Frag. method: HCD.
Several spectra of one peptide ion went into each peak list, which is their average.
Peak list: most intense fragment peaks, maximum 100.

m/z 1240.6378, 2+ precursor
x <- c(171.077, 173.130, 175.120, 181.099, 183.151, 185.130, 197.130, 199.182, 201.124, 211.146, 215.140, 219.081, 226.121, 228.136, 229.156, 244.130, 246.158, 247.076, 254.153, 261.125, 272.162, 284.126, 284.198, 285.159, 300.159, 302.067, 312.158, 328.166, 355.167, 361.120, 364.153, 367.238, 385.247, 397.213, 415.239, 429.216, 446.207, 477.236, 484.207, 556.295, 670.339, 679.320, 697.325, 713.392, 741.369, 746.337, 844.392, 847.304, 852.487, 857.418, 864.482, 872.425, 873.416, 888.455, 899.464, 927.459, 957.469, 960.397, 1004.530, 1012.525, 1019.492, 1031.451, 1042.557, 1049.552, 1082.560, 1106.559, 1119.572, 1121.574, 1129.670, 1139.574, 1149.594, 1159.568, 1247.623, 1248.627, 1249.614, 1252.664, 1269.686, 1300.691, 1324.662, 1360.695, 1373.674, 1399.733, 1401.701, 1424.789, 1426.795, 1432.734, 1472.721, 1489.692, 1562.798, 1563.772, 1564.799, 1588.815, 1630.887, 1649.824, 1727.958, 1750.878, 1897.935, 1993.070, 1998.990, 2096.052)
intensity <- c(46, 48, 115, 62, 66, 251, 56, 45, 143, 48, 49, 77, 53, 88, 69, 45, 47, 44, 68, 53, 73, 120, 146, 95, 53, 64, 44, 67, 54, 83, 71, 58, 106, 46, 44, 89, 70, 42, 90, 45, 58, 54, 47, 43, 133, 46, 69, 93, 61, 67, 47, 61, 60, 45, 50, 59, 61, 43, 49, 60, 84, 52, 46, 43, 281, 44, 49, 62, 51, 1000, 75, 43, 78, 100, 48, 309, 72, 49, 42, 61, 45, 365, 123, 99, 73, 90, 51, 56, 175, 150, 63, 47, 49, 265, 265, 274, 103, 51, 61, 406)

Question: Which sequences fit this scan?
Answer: IAVTPTFTSYFIGPLMANFYAR (confident)

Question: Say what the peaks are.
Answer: 175.120: y1+ | 246.158: y2+ | 556.295: y4+ | 670.339: y5+ | 741.369: y6+ | 872.425: y7+ | 1082.560: y9+ | 1139.574: y10+ | 1252.664: y11+ | 1399.733: y12+ | 1562.798: y13+ | 1649.824: y14+ | 1750.878: y15+ | 1897.935: y16+ | 1998.990: y17+ | 2096.052: y18+ | 185.130: b2+ | 284.198: b3+ | 385.247: b4+ | 367.238: b4-H2O+ | 173.130: internal VT-CO | 183.151: internal PL-CO | 201.124: internal VT | 211.146: internal PL | 254.153: internal AVT-H2O | 272.162: internal AVT | 300.159: internal TPT | 415.239: internal FIGP | 697.325: internal PTFTSY | 873.416: y7+ isotope

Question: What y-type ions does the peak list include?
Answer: y1, y2, y4, y5, y6, y7, y9, y10, y11, y12, y13, y14, y15, y16, y17 and y18.

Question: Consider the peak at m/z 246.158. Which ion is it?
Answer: The identity of the m/z 246.158 peak is y2+: the last 2 residues (AR), charge 1+.

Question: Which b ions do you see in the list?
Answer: b2, b3 and b4.